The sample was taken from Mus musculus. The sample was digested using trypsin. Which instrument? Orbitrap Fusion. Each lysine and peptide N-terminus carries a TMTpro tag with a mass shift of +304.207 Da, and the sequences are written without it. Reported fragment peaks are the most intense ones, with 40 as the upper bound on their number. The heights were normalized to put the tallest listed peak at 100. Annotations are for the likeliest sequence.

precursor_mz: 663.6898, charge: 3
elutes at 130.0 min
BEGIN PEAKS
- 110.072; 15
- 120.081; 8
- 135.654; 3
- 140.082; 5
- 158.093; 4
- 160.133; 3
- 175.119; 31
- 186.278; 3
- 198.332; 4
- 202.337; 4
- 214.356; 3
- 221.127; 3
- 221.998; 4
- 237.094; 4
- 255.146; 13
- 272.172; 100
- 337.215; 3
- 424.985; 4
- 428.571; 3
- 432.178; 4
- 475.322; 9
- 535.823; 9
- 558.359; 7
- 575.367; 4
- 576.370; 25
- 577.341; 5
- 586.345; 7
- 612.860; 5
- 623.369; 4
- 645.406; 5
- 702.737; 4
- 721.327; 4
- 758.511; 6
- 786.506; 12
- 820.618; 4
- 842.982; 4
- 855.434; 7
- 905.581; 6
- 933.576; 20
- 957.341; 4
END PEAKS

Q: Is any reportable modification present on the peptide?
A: Yes; oxidation on M10.

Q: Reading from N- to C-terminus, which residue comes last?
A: Arginine (R)

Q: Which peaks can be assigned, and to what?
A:
y1 +R 175.119
y2 +P 272.172
b2 +GL 475.322
b3 +T 576.370
b5 +PL 786.506
b6 +F 933.576
b7^2+ +H 535.823
b8^2+ +T 586.345
y1-NH3 158.093
y2-NH3 255.146
y9-CH4SO 855.434
b3-H2O 558.359
b8-H2O^2+ 577.341
b9-H2O^2+ 612.860
a5 758.511
a6 905.581
imm H 110.072
imm F 120.081

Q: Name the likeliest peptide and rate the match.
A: GLTPLFHTAM[Oxidation]VGGDPR
Probability correct: 0.99